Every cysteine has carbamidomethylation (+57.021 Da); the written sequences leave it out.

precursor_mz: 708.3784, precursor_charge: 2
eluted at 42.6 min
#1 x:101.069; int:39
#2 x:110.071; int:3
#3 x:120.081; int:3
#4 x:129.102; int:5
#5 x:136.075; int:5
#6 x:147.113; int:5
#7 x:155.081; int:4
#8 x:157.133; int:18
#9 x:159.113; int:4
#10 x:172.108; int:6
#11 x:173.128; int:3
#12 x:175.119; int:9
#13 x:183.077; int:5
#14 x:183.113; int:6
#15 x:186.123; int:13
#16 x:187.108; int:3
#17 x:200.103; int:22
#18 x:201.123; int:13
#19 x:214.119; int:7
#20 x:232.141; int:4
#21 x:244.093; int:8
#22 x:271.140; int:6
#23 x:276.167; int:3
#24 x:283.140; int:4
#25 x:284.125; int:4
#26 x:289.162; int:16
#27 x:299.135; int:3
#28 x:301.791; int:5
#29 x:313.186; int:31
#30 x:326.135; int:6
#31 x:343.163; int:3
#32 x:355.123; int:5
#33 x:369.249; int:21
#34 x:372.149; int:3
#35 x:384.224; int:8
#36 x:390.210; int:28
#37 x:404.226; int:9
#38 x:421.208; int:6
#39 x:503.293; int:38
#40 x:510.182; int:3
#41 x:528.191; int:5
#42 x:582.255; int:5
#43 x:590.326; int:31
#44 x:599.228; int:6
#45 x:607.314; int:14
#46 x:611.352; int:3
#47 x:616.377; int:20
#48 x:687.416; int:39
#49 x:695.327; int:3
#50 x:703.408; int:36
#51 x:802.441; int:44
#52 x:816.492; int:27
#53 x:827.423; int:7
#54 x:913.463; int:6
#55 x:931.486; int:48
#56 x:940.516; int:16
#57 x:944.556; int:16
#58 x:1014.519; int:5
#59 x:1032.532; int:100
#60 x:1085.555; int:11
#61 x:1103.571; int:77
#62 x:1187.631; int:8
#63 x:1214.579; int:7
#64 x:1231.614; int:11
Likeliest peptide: LAQATEDALLTGGR
Estimated probability: 0.99
Mass error: +0.5 ppm | Explained intensity: 64% | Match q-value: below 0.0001 | Protein: DnaJ homologue subfamily C member 28 conserved domain-containing protein (SMACR_08117, A0A8S8ZH51) | Protein positions: 100-113 | Taxon: Sordaria macrospora | Precursor neutral mass: 1414.742 Da
Annotated peaks: [(101.069, "imm(Q)"), (157.133, "a2"), (172.108, "int. AQ-28"), (175.119, "y1"), (200.103, "int. AQ"), (232.141, "y2"), (271.140, "int. AQA"), (289.162, "y3"), (313.186, "b3"), (384.224, "b4"), (390.210, "y4"), (503.293, "y5"), (607.314, "y12-18(2+)"), (616.377, "y6"), (687.416, "y7"), (802.441, "y8"), (913.463, "b9"), (931.486, "y9"), (1014.519, "y10-18"), (1032.532, "y10"), (1085.555, "y11-18"), (1103.571, "y11")]

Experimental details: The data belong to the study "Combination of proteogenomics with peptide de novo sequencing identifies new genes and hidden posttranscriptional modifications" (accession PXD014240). Source organism: Sordaria macrospora. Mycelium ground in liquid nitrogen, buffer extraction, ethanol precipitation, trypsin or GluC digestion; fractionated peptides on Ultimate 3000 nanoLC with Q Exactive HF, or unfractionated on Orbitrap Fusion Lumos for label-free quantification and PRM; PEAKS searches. Conditions of this sample: strain: R19027 (wild type); genotype: wild type; genome: PRJNA391581; material: mycelium; time: 7 days; medium: BMM liquid medium; method: trypsin digestion, pH 8. The digesting enzyme was trypsin.